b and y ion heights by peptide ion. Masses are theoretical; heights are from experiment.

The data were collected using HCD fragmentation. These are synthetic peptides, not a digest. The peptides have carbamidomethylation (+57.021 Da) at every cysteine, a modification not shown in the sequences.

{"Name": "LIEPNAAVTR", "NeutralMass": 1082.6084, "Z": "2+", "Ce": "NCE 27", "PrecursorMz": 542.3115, "m_z": [175.12, 227.18, 276.17, 316.18, 356.22, 364.71, 375.24, 429.23, 446.27, 517.31, 631.35, 728.40, 857.45, 970.53], "intensity": [2, 66, 10, 3, 19, 44, 11, 9, 14, 5, 5, 100, 53, 3], "ion": ["y1+", "b2+", "y2+", "y6++", "b3+", "y7++", "y3+", "y8++", "y4+", "y5+", "y6+", "y7+", "y8+", "y9+"]}

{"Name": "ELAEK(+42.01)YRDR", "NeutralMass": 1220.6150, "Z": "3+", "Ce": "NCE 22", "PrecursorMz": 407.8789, "m_z": [175.12, 243.13, 305.16, 390.21, 454.73, 490.25, 546.79], "intensity": [2, 1, 6, 23, 42, 100, 3], "ion": ["y1+", "b2+", "y4++", "y5++", "y6++", "y7++", "y8++"]}

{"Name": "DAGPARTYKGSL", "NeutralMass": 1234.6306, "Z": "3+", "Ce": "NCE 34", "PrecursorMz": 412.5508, "m_z": [132.10, 187.07, 219.13, 244.09, 276.16, 404.25, 412.73, 448.25, 496.78, 509.26, 525.29, 560.81, 668.36, 824.46, 895.50], "intensity": [31, 47, 22, 3, 5, 12, 9, 12, 36, 5, 100, 12, 3, 3, 3], "ion": ["y1+", "b2+", "y2+", "b3+", "y3+", "y4+", "y7++", "y8++", "y9++", "b10++", "y10++", "y11++", "y6+", "y7+", "y8+"]}

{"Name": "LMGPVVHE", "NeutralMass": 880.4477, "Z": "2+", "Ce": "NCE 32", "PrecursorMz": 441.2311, "m_z": [148.06, 245.13, 285.12, 290.66, 302.15, 319.17, 384.19, 483.26, 580.31, 637.33, 734.40, 768.37], "intensity": [2, 11, 100, 10, 3, 2, 30, 7, 13, 56, 1, 17], "ion": ["y1+", "b2+", "y2+", "y5++", "b3+", "y6++", "y3+", "y4+", "y5+", "y6+", "b7+", "y7+"]}

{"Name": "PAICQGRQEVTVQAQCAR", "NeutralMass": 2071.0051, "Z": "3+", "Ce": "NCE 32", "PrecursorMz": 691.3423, "m_z": [169.10, 175.12, 282.18, 392.20, 406.19, 520.75, 534.25, 570.28, 605.28, 620.81, 733.34, 734.37, 751.88, 783.39, 815.91, 832.41, 895.92, 933.46, 952.46, 987.98, 1032.53, 1040.49, 1139.56], "intensity": [70, 35, 15, 10, 5, 35, 20, 15, 30, 15, 45, 10, 15, 5, 25, 25, 85, 40, 100, 75, 10, 5, 10], "ion": ["b2+", "y1+", "b3+", "b7++", "y3+", "b9++", "y4+", "b10++", "y5+", "b11++", "y6+", "b13++", "y13++", "b7+", "y14++", "y7+", "y15++", "y8+", "y16++", "y17++", "y9+", "b9+", "b10+"]}

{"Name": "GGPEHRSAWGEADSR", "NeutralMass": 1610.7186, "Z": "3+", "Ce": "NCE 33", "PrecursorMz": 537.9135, "m_z": [115.05, 175.12, 212.10, 262.15, 317.66, 341.15, 361.17, 377.18, 396.69, 448.22, 478.20, 489.73, 518.24, 567.77, 577.26, 582.76, 618.28, 634.28, 636.30, 675.79, 700.82, 721.34, 749.35, 792.37, 820.36, 891.40, 978.43, 1035.48], "intensity": [3, 5, 6, 100, 4, 2, 4, 6, 13, 15, 3, 12, 10, 14, 9, 9, 4, 45, 57, 20, 30, 2, 16, 12, 14, 3, 7, 2], "ion": ["b2+", "y1+", "b3+", "y2+", "b6++", "b4+", "b7++", "y3+", "b8++", "y4+", "b5+", "b9++", "b10++", "y10++", "y5+", "b11++", "b12++", "y6+", "y11++", "b13++", "y12++", "b7+", "y13++", "b8+", "y7+", "y8+", "y9+", "b10+"]}

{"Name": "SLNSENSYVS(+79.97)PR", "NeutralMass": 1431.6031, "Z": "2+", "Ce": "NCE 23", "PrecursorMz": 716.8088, "m_z": [201.12, 272.17, 315.17, 402.20, 439.17, 531.24, 538.24, 616.75, 701.30, 788.33, 902.38, 994.45, 1031.42, 1118.45, 1232.49], "intensity": [33, 69, 40, 16, 89, 28, 26, 99, 42, 59, 100, 25, 28, 60, 71], "ion": ["b2+", "y2+", "b3+", "b4+", "y3+", "b5+", "y4+", "y10++", "y5+", "y6+", "y7+", "b9+", "y8+", "y9+", "y10+"]}